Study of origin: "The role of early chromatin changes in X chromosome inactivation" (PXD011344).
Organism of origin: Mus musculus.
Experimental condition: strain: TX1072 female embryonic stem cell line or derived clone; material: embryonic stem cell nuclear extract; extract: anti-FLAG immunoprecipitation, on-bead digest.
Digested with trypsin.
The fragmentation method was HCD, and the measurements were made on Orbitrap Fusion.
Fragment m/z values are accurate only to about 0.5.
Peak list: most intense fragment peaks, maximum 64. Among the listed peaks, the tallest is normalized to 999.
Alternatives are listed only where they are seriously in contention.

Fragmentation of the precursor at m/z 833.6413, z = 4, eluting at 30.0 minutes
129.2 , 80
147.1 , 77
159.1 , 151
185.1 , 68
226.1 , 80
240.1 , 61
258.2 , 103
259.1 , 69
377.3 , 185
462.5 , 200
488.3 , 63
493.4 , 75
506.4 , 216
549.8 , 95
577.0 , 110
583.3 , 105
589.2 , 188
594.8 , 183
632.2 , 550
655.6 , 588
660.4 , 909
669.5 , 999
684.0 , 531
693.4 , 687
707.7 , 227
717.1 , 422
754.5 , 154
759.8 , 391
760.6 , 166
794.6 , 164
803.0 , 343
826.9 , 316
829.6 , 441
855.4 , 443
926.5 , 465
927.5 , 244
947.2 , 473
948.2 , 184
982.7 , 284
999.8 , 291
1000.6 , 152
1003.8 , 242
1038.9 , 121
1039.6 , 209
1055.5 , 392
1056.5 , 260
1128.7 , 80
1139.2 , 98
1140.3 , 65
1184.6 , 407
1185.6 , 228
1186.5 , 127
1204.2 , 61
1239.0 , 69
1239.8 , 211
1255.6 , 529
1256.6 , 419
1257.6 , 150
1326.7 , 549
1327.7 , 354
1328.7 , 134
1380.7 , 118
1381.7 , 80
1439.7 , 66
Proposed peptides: {"TGEGHRREPADAKTEEQIAAEEAWYETEK": "99%"}
Modifications: none | Formula: C141H215N41O53 | Calculated mass: 3330.5389 Da | Precursor mass error: -0.8 ppm | Intensity explained: 60% | Bond coverage: 13 of 28 | Protein match: Unconventional myosin-XVIIIa (Myo18a, Q9JMH9) | Residues: 323-351 | Organism: Mus musculus | Precursor neutral mass: 3330.536 Da | Residues whose order the peaks leave open: T1-R7, P9-E16, W24-Y25, T27-E28
Annotation: 669.5 -> y5 or b18^3, 693.4 -> b19^3, 1326.7 -> y11, 1255.6 -> y10, 947.2 -> b17^2, 926.5 -> y7, 855.4 -> y6, 829.6 -> parent-H2O^4, 717.1 -> b20^3, 1256.6 -> y10+i, 1184.6 -> y9, 1055.5 -> y8, 759.8 -> b21^3, 1327.7 -> y11+i, 803.0 -> b22^3, 1056.5 -> y8+i, 927.5 -> y7+i, 1003.8 -> b18^2, 1185.6 -> y9+i, 506.4 -> y4, 462.5 -> b8^2, 589.2 -> b16^3, 377.3 -> y3, 794.6 -> b7, 1038.9 -> b19^2, 258.2 -> y2-H2O, 1139.2 -> b21^2, 129.2 -> y1-H2O, 147.1 -> y1, 1239.0 -> b23^2, 1439.7 -> y12, 488.3 -> y4-H2O